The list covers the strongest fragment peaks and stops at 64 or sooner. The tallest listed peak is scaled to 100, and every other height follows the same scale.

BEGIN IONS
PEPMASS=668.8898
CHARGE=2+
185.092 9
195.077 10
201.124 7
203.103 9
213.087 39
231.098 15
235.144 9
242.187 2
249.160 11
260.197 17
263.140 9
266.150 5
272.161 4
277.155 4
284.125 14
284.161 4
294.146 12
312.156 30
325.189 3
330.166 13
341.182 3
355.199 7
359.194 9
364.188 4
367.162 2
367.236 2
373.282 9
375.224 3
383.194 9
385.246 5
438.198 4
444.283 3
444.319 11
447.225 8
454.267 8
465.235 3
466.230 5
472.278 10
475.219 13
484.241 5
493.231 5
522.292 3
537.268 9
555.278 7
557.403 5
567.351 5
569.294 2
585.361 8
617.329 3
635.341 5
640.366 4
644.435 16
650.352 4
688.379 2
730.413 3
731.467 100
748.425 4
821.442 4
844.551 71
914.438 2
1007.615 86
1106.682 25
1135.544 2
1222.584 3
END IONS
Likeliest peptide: ETVYISSIALLK 99%
Modifications: none
Formula: C62H105N13O19
Calculated monoisotopic mass: 1335.7650 Da
Matched intensity: 73%
Backbone bonds with an ion: 9 of 11
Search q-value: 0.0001
Protein: Ubiquitin carboxyl-terminal hydrolase RPN11 (RPN11, P43588)
Residues: 25-36
Measured neutral mass: 1335.765 Da
Order taken from the database: E1-T2, L11-K12
Peak annotations: y2 260.197; y3 373.282; y4 444.319; y5 557.403; y6 644.435; y7 731.467; y8 844.551; y9 1007.615; y10 1106.682; b2 231.098; b3 330.166; b4 493.231; y2-H2O 242.187; b2-H2O 213.087; b3-H2O 312.156; b4-H2O 475.219; a2 203.103; a4 465.235; internal-TV 201.124; internal-VY-CO 235.144; internal-YI-CO 249.160; internal-VY 263.140; internal-SIA 272.161; internal-YI 277.155; internal-SSIA 359.194; internal-TVY 364.188; internal-SIAL 385.246

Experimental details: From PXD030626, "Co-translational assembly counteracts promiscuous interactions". Species sampled: Saccharomyces cerevisiae. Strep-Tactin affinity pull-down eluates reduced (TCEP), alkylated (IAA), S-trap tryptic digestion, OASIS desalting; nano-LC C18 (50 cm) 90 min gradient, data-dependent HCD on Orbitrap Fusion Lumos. Conditions of this sample: material: affinity pull-down eluate. The protease here was trypsin. The measurements were made on Orbitrap Fusion Lumos. Fragment m/z values are singly charged equivalents where a charge could be assigned, and as recorded otherwise.